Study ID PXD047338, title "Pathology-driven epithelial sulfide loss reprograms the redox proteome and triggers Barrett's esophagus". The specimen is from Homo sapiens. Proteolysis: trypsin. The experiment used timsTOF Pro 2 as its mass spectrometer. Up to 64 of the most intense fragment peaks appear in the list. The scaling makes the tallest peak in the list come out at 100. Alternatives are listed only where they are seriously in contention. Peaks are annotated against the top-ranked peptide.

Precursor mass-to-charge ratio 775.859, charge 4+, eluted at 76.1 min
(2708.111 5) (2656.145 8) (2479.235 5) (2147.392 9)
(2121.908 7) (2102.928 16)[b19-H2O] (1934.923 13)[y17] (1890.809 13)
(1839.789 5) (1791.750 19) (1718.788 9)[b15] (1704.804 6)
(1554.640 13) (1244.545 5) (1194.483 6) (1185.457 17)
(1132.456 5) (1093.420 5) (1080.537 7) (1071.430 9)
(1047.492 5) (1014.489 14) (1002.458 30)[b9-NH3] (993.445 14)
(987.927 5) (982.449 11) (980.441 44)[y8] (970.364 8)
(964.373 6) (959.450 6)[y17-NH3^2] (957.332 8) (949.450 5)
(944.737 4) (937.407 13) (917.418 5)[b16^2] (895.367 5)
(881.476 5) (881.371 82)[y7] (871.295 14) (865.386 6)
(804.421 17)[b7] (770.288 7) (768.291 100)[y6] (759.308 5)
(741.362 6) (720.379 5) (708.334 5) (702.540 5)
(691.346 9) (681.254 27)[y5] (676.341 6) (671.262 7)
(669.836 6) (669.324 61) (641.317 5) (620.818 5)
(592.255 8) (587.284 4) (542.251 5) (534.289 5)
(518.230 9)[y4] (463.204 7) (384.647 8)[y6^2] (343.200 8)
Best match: VLYDAELSQM[Oxidation]QTHVSDTSVVLSM[Dioxidation]DNNR 0.35 or something unlisted 0.65
Neutral mass: 3099.407 Da